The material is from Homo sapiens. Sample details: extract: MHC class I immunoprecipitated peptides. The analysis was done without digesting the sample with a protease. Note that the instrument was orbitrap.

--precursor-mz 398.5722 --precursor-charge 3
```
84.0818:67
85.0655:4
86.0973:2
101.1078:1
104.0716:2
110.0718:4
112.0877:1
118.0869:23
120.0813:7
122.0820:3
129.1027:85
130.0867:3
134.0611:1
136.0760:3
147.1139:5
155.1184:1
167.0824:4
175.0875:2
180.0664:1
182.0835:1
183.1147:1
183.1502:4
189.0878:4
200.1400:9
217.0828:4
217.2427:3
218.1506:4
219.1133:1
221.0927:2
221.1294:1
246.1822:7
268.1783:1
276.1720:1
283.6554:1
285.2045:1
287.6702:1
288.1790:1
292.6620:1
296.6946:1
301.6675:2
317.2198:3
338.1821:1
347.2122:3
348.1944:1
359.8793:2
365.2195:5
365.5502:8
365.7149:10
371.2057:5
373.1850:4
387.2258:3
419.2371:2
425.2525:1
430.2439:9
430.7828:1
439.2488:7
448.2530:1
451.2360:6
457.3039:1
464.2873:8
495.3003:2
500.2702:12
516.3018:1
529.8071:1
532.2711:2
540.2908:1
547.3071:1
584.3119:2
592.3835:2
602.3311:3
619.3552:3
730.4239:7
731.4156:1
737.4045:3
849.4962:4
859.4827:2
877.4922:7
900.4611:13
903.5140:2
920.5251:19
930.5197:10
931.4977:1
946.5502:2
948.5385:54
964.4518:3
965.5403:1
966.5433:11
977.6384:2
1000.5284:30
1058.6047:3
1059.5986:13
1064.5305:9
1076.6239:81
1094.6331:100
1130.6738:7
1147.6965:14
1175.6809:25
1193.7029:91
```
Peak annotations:
y1	118.0869
y2	246.1822
y3	317.2198
y4	464.2873
y5	592.3835
y5++	296.6946
y8	977.6384
b2	217.0828
b3	373.1850
b5	602.3311
b5++	301.6675
b6	730.4239
b6++	365.7149
b7	877.4922
b7++	439.2488
b8	948.5385
b9	1076.6239
y5-NH3++	288.1790
b5-H2O	584.3119
b5-H2O++	292.6620
b7-H2O	859.4827
b7-H2O++	430.2439
b8-H2O	930.5197
b8-NH3	931.4977
b9-H2O	1058.6047
b9-NH3	1059.5986
b9-H2O++	529.8071
a2	189.0878
a7	849.4962
parent	1193.7029
Imm-K-NH3	84.0818
Imm-K	101.1078
Imm-R-NH3	112.0877
Imm-F	120.0813
Potential peptides:
1. SERKTKFAKV (99%)
PTMs: none
Elemental formula: C53H92N16O15
Bond coverage: 7 of 9
Protein: Ribosomal biogenesis protein LAS1L (LAS1L, Q9Y4W2)
Position in protein: 127-136
Species: Homo sapiens
Residues whose order the peaks leave open: S1-E2, K4-T5